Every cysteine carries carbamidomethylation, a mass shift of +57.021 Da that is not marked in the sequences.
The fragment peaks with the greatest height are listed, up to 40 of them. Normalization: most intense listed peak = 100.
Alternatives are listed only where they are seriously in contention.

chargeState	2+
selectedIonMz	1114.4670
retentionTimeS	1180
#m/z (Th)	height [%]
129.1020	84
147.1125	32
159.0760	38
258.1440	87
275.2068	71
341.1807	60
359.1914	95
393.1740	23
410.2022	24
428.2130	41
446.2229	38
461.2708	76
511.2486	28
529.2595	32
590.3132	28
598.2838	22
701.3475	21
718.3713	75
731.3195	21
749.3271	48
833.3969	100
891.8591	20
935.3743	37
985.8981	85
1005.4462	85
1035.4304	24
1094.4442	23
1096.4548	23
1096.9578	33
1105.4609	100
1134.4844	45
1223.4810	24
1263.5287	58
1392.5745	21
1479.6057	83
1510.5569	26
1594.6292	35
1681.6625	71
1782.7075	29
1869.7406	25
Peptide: TGVTSTSDSEEEGDDQEGEKK (prob. 0.99)
Mods: none; Matched intensity: 92%; Backbone bonds with an ion: 17 of 20; Taxon: Homo sapiens; Order taken from the database: T1-G2, G13-D14, G18-E19
Fragment matches: [(129.1020, "y1-H2O"), (147.1125, "y1"), (159.0760, "b2"), (258.1440, "b3"), (275.2068, "y2"), (341.1807, "b4-H2O"), (359.1914, "b4"), (428.2130, "b5-H2O"), (446.2229, "b5"), (461.2708, "y4"), (529.2595, "b6-H2O"), (590.3132, "y5"), (701.3475, "y6-NH3"), (718.3713, "y6"), (731.3195, "b8-H2O"), (749.3271, "b8"), (833.3969, "y7"), (891.8591, "y16^2"), (935.3743, "y17^2"), (985.8981, "y18^2"), (1005.4462, "y9"), (1035.4304, "y19^2"), (1094.4442, "b11"), (1105.4609, "p-H2O^2"), (1134.4844, "y10"), (1223.4810, "b12"), (1263.5287, "y11"), (1392.5745, "y12"), (1479.6057, "y13"), (1510.5569, "b15"), (1594.6292, "y14"), (1681.6625, "y15"), (1782.7075, "y16"), (1869.7406, "y17")]

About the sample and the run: Species: Homo sapiens. Conditions of this sample: method: strong cation exchange fractionation; extract: strong cation exchange peptide fraction; fraction: SCX fraction 2. The enzyme used for digestion was trypsin. Which fragmentation method? HCD.